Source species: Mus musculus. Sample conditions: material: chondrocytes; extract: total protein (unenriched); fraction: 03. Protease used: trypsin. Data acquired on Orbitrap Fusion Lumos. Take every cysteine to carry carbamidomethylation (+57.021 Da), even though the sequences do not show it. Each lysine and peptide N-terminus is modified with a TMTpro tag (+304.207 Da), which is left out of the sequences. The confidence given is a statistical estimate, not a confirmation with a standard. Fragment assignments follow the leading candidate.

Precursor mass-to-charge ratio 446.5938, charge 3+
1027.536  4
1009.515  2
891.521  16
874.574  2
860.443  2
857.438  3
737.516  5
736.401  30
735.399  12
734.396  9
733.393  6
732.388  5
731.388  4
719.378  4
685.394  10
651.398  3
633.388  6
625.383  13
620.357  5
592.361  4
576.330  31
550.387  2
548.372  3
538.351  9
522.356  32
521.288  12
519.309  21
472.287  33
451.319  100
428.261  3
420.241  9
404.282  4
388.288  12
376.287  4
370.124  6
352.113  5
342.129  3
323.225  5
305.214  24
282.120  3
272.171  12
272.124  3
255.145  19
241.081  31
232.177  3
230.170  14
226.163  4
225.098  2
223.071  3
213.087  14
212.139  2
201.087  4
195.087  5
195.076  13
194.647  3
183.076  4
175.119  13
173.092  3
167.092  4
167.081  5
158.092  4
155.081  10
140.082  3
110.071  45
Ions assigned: 110.07 [imm. H] | 226.16 [y1²⁺] | 282.12 [int. GHS] | 305.21 [tag ion] | 376.29 [a1] | 404.28 [b1] | 451.32 [y1] | 519.31 [b2] | 538.35 [y2] | 576.33 [b3] | 625.38 [y3]
Peptide: VDGHSSK (confidence 0.95)
Mods: only the fixed ones; Elemental formula: C45[13C]14H98N12[15N]4O18; Calculated mass: 1336.7596 Da; Mass error: -0.0 ppm; Intensity explained: 37%; Protein match: Eukaryotic translation elongation factor 1 epsilon-1 (Eef1e1, Q9D1M4); Species: Mus musculus; Measured neutral mass: 1336.760 Da; Residues the ladder does not order: none